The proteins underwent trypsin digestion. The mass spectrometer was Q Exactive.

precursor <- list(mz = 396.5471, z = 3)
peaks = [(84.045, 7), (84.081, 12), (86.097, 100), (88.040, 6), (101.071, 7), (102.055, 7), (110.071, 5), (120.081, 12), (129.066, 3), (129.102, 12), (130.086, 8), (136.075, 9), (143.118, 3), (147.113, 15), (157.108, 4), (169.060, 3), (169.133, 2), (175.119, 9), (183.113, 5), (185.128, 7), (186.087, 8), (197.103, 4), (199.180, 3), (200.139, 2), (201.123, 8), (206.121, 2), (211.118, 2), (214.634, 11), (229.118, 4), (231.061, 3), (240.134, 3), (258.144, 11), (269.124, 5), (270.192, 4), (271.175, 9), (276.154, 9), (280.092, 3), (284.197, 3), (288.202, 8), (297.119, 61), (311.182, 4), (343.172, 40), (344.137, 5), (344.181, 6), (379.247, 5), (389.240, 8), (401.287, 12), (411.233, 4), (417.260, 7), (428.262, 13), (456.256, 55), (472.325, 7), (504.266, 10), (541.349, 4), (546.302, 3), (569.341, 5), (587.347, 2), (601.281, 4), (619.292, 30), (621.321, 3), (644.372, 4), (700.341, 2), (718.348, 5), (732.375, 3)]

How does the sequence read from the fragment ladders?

From precursor m/z 396.5471 and charge 3+, the neutral mass comes to 1186.619 Da.

y ladder, read from the C-terminal end, beginning with water plus a proton (19.018):
y1 147.113: +128.095 = K
y2 276.154: +129.041 = E
y3 389.240: +113.086 = L/I
y4 504.266: +115.026 = D
y5 619.292: +115.026 = D
y6 732.375: +113.083 = L/I
Intact peptide (MH+) less the final y ion: 455.25 = a gap, left open

b series, N-terminal residue first, counted from a proton (1.007):
b? 343.172: +342.165 = possibly R + W (order not shown)
b? 456.256: +113.084 = L/I
b? 569.341: +113.085 = L/I

So far the sequence reads <342.165>LLDDLEK, with masses in place of the unread parts. Mass does not tell L from I, so L stands for either.

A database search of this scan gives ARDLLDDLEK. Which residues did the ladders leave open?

- ARD: calculated 342.165, observed 342.165
The peptide's calculated mass is 1186.619 Da.

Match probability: 99%
Fragment ions:
y1+ 147.113
y2+ 276.154
y3+ 389.240
y4+ 504.266
y5+ 619.292
y6+ 732.375
b3+ 343.172
b4+ 456.256
b5+ 569.341
y1-H2O+ 129.102
y1-NH3+ 130.086
y2-H2O+ 258.144
y5-H2O+ 601.281
b2-NH3+ 211.118
a4+ 428.262
a5+ 541.349
int(DL-CO) 201.123
int(DL) 229.118
int(DD) 231.061
immonium E-H2O 84.045
immonium K-NH3 84.081
immonium L/I 86.097
immonium D 88.040
immonium E 102.055